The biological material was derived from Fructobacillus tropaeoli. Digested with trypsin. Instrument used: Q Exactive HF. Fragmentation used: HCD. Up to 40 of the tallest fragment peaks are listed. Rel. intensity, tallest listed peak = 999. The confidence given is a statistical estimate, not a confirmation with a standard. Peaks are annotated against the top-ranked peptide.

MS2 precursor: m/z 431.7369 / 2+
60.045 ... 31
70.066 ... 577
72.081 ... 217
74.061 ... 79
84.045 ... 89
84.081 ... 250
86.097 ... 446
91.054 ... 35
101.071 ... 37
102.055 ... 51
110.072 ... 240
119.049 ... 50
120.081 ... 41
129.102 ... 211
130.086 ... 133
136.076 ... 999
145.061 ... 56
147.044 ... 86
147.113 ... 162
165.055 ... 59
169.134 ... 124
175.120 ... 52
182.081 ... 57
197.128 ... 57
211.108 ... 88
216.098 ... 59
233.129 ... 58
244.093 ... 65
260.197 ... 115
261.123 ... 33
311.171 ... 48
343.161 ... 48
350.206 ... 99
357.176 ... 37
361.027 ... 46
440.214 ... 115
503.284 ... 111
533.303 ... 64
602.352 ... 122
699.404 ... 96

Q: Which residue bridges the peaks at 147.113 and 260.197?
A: gap=113.084; residue=leucine or isoleucine (L/I); residue mass=113.084

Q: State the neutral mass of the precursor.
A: The value is 861.459 Da, the product of (m/z − 1.00728) and 2.

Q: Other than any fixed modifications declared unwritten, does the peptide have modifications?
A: No, nothing to report.

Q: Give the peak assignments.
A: 147.113 (y1 +K); 260.197 (y2 +L); 503.284 (y4 +NE); 602.352 (y5 +V); 699.404 (y6 +P); 350.206 (y6++); 261.123 (b2 +YP); 129.102 (y1-H2O); 130.086 (y1-NH3); 233.129 (a2); 169.134 (int(PV-CO)); 197.128 (int(PV)); 216.098 (int(NE-CO)); 244.093 (int(NE)); 311.171 (int(PVN)); 343.161 (int(VNE)); 357.176 (int(NEL)); 440.214 (int(PVNE)); 70.066 (Imm-P); 72.081 (Imm-V); 84.045 (Imm-E-H2O); 84.081 (Imm-K-NH3); 86.097 (Imm-L/I); 102.055 (Imm-E); 136.076 (Imm-Y)

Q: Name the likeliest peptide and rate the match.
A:
1) YPVNELK (confidence 99%)